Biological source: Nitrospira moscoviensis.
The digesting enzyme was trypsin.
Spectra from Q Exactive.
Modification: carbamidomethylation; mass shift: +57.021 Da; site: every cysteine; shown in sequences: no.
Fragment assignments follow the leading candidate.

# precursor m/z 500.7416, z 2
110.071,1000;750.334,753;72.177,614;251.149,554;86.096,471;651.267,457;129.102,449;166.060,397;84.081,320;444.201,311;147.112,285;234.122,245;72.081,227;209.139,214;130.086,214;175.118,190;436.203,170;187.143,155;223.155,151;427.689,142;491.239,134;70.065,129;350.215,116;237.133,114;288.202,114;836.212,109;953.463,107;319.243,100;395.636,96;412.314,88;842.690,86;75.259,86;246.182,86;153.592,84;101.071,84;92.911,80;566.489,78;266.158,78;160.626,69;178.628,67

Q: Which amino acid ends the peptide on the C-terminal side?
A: Arginine (R)

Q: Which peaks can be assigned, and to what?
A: 175.12: y_1 +R; 491.24: y_4 +GVC; 651.27: y_5 +C; 750.33: y_6 +V; 444.20: y_7 2+ +H; 251.15: b_2 +IH; 350.22: b_3 +V; 223.16: a_2; 209.14: internal HV-CO; 237.13: internal HV; 72.08: Imm-V; 86.10: Imm-L/I; 110.07: Imm-H

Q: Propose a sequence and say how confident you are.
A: IHVCGVCR
Conf.: near certain